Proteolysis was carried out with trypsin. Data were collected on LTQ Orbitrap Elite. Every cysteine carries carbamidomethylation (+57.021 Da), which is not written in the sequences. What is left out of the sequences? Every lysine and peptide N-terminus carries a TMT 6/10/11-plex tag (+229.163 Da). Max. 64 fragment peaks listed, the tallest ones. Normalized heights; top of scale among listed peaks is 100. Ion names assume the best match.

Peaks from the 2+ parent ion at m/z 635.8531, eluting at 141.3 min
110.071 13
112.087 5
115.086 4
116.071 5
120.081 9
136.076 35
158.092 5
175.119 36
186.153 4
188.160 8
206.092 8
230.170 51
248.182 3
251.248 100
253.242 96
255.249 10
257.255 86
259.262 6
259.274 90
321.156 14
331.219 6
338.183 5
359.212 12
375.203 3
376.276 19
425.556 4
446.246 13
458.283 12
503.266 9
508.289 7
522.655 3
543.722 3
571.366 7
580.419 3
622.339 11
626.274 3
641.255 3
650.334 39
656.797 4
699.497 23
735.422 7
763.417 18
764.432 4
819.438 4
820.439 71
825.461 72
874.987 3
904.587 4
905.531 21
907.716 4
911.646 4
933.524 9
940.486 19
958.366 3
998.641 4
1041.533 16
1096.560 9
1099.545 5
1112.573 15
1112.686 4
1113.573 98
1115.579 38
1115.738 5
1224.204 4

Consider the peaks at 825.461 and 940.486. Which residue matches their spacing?
Between the peaks lies a gap of 115.025, matching aspartate (D), for which the residue mass is 115.027.

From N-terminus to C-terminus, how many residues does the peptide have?
9 residues in total.

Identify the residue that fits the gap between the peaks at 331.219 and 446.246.
The distance between the peaks is 115.027, which fits the residue mass of aspartate (D), 115.027.

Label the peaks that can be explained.
112.09 -> immonium R-NH3, 120.08 -> immonium F, 136.08 -> immonium Y, 158.09 -> y1-NH3, 175.12 -> y1, 230.17 -> whole tag, 321.16 -> y2-NH3, 331.22 -> b1, 338.18 -> y2, 375.20 -> internal-GFLG, 446.25 -> b2, 503.27 -> b3, 508.29 -> y4, 622.34 -> a4, 650.33 -> b4, 735.42 -> a5, 763.42 -> b5, 820.44 -> b6, 825.46 -> y7, 905.53 -> a7, 933.52 -> b7, 940.49 -> y8

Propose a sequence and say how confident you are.
1. TDGFLGLYR - secure

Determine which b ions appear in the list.
b1, b2, b3, b4, b5, b6 and b7.

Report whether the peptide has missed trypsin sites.
It has none.